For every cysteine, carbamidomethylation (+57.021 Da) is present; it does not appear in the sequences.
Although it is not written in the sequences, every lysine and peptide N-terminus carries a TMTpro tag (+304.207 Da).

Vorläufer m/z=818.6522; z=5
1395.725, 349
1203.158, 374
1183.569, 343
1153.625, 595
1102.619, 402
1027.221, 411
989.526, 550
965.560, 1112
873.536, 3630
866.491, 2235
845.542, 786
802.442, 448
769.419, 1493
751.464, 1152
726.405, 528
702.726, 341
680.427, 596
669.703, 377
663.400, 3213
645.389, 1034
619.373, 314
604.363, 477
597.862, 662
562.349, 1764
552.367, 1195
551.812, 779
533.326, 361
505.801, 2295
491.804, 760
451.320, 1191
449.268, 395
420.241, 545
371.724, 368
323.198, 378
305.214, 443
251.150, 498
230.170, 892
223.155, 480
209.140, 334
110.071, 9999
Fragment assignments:
451.320: y1 +K
552.367: y2 +T
680.427: y3 +Q
751.464: y4 +A
866.491: y5 +D
965.560: y6 +V
1102.619: y7 +H
551.812: y7^2
989.526: y25^3
1027.221: y26^3 +L
449.268: b2 +SG
562.349: b3 +L
663.400: b4 +T
873.536: b6 +PL
505.801: b7^2 +H
597.862: b9^2 +LA
669.703: b16^3
702.726: b17^3 +V
726.405: b18^3 +A
1153.625: b19^2 +E
769.419: b19^3
1203.158: b20^2 +V
802.442: b20^3
645.389: b4-18
845.542: a6
223.155: int(LH-28)
251.150: int(LH)
110.071: immonium H
305.214: tag ion
Best hit: SGLTPLHLAAQEDRVNVAEVLVNQGAHVDAQTK
Confidence: 99%
Mods: only the fixed ones; Formula: C165[13C]14H296N48[15N]4O56; Matched intensity: 88%; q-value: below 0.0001; Protein: Ankyrin-3 (ANK3, Q12955); Location: 696-728; Neutral mass: 4088.225 Da

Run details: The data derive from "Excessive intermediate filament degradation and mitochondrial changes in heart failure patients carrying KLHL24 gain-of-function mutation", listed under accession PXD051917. Sample from Homo sapiens. The sample was digested using trypsin. Tandem mass spectra were obtained on Orbitrap Exploris 480 by means of HCD fragmentation.